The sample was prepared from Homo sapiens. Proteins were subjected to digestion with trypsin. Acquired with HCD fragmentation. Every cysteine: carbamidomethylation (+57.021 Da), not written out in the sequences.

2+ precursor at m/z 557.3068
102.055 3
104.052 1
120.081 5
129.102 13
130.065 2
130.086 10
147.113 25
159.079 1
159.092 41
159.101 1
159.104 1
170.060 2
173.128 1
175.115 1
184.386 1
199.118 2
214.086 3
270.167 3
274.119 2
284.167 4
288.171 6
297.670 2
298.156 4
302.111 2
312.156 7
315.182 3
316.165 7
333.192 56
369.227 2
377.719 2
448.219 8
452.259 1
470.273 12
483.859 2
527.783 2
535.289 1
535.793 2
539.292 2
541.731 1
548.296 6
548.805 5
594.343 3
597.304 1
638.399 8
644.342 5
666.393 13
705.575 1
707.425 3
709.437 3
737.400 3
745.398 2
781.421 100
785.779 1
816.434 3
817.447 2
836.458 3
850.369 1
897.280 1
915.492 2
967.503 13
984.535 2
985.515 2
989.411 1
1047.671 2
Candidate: [Acetyl]-RVATPVDWK (99%)
Cleavages seen: 8 of 8; From protein: Peroxiredoxin-6 (PRDX6, P30041); Protein positions: 174-182; Observed mass: 1112.599 Da; Order not shown by the fragments: none
Peaks accounted for:
mz,ion
147.113,y1
333.192,y2
448.219,y3
644.342,y5
745.398,y6
816.434,y7
915.492,y8
199.118,b1
369.227,b3
470.273,b4
284.167,b5(2+)
666.393,b6
781.421,b7
967.503,b8
129.102,y1-18
130.086,y1-17
315.182,y2-18
316.165,y2-17
452.259,b4-18
638.399,a6
548.296,prec-18(2+)
312.156,internal PVD
159.092,immonium W